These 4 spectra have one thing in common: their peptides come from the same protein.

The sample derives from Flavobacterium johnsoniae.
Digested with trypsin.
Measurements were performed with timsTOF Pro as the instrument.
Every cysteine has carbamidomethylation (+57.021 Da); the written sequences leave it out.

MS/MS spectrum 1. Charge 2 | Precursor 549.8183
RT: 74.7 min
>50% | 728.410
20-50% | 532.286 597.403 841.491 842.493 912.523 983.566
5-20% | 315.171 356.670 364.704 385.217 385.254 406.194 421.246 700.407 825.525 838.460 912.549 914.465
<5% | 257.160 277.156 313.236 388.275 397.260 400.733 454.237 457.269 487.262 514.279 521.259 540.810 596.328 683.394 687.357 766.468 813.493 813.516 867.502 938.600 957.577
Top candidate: RLDFPVLAAP
Confidence: confident
Assigned peaks:
315.171: b5^2
364.704: b6^2
385.217: b3
421.246: b7^2
514.279: b4-H2O
532.286: b4
540.810: precursor-H2O^2
700.407: a6
728.410: b6
813.493: a7
841.491: b7
842.493: b7 iso1
912.523: b8
983.566: b9

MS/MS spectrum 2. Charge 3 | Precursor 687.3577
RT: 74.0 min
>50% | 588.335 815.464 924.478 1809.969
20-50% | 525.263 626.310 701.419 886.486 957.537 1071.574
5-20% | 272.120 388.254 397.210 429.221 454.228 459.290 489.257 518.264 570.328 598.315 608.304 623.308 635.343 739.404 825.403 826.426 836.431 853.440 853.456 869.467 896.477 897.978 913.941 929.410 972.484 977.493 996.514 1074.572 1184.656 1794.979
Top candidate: SYPGIEQTLNAANLEAAVAK
Confidence: confident
Assigned peaks:
388.254: y4
397.210: int(PGIE)
459.290: y5
518.264: b5
525.263: int(PGIEQ)
570.328: y6-H2O
588.335: y6
626.310: int(PGIEQT)
701.419: y7
815.464: y8
869.467: y9-NH3
886.486: y9
896.477: y18-H2O^2
957.537: y10
1071.574: y11
1184.656: y12
1809.969: y18

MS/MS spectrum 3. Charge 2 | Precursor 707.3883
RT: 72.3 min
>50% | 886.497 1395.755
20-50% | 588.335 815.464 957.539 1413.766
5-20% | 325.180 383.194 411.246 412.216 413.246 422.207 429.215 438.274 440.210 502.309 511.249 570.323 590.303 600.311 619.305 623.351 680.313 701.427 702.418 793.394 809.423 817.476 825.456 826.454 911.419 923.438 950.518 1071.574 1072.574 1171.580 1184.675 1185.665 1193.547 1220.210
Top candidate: QTLNAANLEAAVAK
Confidence: confident
Assigned peaks:
440.210: b4-NH3
511.249: b5-NH3
570.323: y6-H2O
588.335: y6
701.427: y7
809.423: b8-NH3
815.464: y8
826.454: b8
886.497: y9
957.539: y10
1071.574: y11
1072.574: y11 iso1
1184.675: y12
1413.766: precursor

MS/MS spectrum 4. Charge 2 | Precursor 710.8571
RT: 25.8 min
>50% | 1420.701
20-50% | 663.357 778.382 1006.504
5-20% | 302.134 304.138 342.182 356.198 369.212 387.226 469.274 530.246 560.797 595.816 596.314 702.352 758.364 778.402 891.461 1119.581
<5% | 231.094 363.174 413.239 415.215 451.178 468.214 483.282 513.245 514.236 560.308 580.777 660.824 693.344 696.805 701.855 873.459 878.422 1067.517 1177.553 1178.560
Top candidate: TEALDIDGHPQPK
Confidence: confident
Assigned peaks:
231.094: b2
302.134: b3
387.226: a4
413.239: int(ALDI)
415.215: b4
469.274: y4
530.246: b5
595.816: y11^2
596.314: y11^2 iso1
663.357: y6
701.855: precursor-H2O^2
702.352: precursor-NH3^2
758.364: b7
778.382: y7
873.459: y8-H2O
891.461: y8
1006.504: y9
1119.581: y10
1177.553: b11
1178.560: b11 iso1
1420.701: precursor

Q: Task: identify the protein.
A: RagB/SusD domain protein (Fjoh_0404, A5FMX2).

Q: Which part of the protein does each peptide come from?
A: TEALDIDGHPQPK (155-167), RLDFPVLAAP (430-439), SYPGIEQTLNAANLEAAVAK (454-473), QTLNAANLEAAVAK (460-473).

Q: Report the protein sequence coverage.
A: 43 of 488 amino acid residues (9%).